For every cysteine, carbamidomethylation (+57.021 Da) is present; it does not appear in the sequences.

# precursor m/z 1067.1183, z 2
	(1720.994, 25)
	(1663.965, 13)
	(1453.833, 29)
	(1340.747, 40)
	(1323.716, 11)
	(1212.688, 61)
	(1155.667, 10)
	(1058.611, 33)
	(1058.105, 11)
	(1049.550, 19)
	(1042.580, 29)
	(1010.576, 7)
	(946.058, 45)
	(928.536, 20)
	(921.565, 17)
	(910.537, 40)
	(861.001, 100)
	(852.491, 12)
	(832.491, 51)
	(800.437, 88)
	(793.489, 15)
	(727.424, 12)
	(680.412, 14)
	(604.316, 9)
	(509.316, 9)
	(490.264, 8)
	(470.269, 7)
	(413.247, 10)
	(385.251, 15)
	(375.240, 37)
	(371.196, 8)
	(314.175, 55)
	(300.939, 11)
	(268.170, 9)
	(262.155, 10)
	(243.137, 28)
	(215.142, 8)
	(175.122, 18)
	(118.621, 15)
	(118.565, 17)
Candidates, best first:
#1 LEAVGPILQGLNKPVNDLSR	confident, 99%
Formula: C94H161N27O29
Theoretical neutral mass: 2132.1954 Da
Mass error: +12.5 ppm
Matched intensity: 90%
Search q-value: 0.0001
Source protein: Phosphate acetyltransferase (pta, A0A1D2L2U4)
Position in protein: 285-304
Organism: Brochothrix thermosphacta
Order not fixed by the main ion series: P6-I7, P14-V15
Peak identities: {"y1": 175.122, "a2": 215.142, "b2": 243.137, "y2": 262.155, "internal GPI": 268.170, "b3": 314.175, "y3": 375.240, "a4": 385.251, "b4": 413.247, "b5": 470.269, "y4": 490.264, "internal PILQG": 509.316, "y5": 604.316, "b7": 680.412, "y13 2+": 727.424, "b8": 793.489, "y7": 800.437, "y15 2+": 832.491, "y16-NH3 2+": 852.491, "y16 2+": 861.001, "y17 2+": 910.537, "y8": 928.536, "y18 2+": 946.058, "y19 2+": 1010.576, "y9": 1042.580, "precursor-NH3 2+": 1058.611, "y10": 1155.667, "y11": 1212.688, "y12-NH3": 1323.716, "y12": 1340.747, "y13": 1453.833, "y15": 1663.965, "y16": 1720.994}

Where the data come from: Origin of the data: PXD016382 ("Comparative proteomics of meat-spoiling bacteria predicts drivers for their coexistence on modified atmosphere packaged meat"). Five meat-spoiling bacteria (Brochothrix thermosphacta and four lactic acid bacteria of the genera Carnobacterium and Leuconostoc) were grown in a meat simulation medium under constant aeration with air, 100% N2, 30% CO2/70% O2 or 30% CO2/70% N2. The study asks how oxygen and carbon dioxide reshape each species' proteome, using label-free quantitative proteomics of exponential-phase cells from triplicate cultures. Conditions of this sample: material: bacterial cells; medium: meat simulation medium; time: exponential growth phase. Proteins were subjected to digestion with trypsin. The measurements used Q Exactive HF-X as the mass spectrometer and HCD for fragmentation.